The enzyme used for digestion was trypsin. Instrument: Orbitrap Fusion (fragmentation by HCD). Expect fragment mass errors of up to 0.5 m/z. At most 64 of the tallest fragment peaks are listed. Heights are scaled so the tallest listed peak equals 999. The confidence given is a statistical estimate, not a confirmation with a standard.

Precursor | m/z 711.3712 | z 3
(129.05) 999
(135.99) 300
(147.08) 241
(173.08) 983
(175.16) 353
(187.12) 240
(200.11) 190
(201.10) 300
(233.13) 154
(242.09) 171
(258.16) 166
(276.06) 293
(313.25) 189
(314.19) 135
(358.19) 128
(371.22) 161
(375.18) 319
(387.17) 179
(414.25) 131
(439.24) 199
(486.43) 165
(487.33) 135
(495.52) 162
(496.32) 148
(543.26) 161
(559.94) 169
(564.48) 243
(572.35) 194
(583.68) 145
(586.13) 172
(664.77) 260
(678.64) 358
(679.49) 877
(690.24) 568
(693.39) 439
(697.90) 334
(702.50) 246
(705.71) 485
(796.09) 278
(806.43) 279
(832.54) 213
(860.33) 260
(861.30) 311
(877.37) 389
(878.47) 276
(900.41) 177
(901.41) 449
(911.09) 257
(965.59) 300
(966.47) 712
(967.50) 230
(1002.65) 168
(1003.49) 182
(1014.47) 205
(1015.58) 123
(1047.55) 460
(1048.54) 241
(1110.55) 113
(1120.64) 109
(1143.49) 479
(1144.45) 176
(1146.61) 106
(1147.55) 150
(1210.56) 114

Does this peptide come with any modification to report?
Yes: oxidation on M17.

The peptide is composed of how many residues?
The peptide has 19 residues.

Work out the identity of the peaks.
147.08  y1
564.48  y4
693.39  y5
806.43  y6
877.37  y7
439.24  y7++
1002.65  y18++
200.11  b2
313.25  b3
414.25  b4
543.26  b5
900.41  b9
129.05  y1-H2O
860.33  y15++ or y7-NH3
705.71  p-H2O+++
878.47  y7 M+1

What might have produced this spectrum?
KALTEANGDIELAIENM(ox)RK 99%

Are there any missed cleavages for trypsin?
Uncut after K1 and R18; total 2.

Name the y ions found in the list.
y1, y4, y5, y6, y7 and y18.

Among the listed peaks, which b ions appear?
b2, b3, b4, b5 and b9.